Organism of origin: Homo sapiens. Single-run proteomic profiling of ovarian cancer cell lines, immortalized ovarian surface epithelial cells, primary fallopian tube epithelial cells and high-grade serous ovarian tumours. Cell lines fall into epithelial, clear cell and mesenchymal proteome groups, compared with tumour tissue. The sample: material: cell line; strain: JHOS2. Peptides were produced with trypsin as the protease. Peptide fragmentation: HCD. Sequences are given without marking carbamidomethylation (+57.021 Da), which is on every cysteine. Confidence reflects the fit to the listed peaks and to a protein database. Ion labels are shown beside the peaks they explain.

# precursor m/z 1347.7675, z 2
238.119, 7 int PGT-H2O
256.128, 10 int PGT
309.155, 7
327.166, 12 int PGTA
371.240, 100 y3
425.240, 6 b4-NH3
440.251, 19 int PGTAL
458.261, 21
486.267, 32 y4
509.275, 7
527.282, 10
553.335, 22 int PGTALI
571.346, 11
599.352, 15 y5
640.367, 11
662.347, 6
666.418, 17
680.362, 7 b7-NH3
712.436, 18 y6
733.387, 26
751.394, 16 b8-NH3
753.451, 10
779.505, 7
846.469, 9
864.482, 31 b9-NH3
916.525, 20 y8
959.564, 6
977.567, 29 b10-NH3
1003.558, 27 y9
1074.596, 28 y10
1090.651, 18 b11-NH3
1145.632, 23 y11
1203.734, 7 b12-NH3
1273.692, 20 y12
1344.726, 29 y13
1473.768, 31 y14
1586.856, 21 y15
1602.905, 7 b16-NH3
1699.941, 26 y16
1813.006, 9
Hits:
1. QLLSPGTALILLEAQAASGFLLDPVR isolated at M+1 (highly likely)
Protein's organism: Homo sapiens
Neutral mass: 2693.520 Da (M+1 peak)
Order not shown by the fragments: Q1-I10, G19-F20, P24-R26